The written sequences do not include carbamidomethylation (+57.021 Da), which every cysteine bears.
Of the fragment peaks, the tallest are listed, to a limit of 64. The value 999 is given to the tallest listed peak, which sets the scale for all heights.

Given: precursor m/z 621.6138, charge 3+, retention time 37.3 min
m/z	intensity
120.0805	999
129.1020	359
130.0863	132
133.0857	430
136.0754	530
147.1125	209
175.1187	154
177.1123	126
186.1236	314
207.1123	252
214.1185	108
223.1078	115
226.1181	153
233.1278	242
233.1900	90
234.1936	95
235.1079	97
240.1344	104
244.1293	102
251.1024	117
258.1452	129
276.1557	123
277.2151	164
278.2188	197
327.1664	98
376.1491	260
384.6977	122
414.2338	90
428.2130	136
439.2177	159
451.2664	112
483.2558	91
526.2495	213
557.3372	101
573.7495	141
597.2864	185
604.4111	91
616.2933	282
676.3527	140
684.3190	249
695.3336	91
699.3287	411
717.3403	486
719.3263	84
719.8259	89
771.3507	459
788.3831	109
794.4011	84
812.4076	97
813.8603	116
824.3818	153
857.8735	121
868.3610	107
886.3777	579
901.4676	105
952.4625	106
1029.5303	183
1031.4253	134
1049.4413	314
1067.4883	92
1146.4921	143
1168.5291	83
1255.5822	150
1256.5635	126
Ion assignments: [(147.1125, "y(1) +K"), (276.1557, "y(2) +E"), (439.2177, "y(3) +Y"), (526.2495, "y(4) +S"), (597.2864, "y(5) +A"), (684.3190, "y(6) +S"), (771.3507, "y(7) +S"), (886.3777, "y(8) +D"), (1049.4413, "y(9) +Y"), (1146.4921, "y(10) +P"), (573.7495, "y(10)++"), (244.1293, "b(2) +DK"), (414.2338, "b(4) +GL"), (616.2933, "b(6) +SD"), (717.3403, "b(7) +T"), (129.1020, "y(1)-H2O"), (130.0863, "y(1)-NH3"), (258.1452, "y(2)-H2O"), (868.3610, "y(8)-H2O"), (1031.4253, "y(9)-H2O"), (226.1181, "b(2)-H2O"), (483.2558, "b(5)-H2O"), (699.3287, "b(7)-H2O"), (186.1236, "int(KG)"), (223.1078, "int(SY-CO)"), (251.1024, "int(SY)"), (376.1491, "int(PYD)"), (136.0754, "Y immonium")]
Best match: DKGLSDTPYDSSASYEK
Match confidence: near certain, 99%
Molecular formula: C79H119N19O33
Calculated monoisotopic mass: 1861.8218 Da
Precursor mass error: -1.2 ppm
Species: Homo sapiens
Order not shown by the fragments: D1-K2, G3-L4, S5-D6
Looks chimeric with: FSGDQASTDKEEDYIR [z=3] - y(1) 175.1187, b(2) 235.1079, y(3) 451.2664, y(5) 695.3336, y(6) 824.3818, y(10) 1255.5822

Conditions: In terms of species, the sample is from Homo sapiens. A draft map of the human proteome built by deep proteomic profiling of 30 histologically normal human samples: 17 adult tissues, 7 fetal tissues and 6 purified primary blood cell types. Each sample was fractionated at protein level (SDS-PAGE gel) or peptide level (basic reversed-phase), and each fraction was analysed by high-resolution LC-MS/MS on two Orbitrap instruments. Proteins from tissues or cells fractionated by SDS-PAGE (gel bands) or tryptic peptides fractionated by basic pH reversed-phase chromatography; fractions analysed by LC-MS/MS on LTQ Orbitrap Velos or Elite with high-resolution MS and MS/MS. Sample conditions: clinical group: histologically normal; time: adult; material: B cells; extract: basic reversed-phase peptide fractionation; method: basic reversed-phase fractionation, LTQ Orbitrap Elite; fraction: 15. Peptide fragmentation: HCD.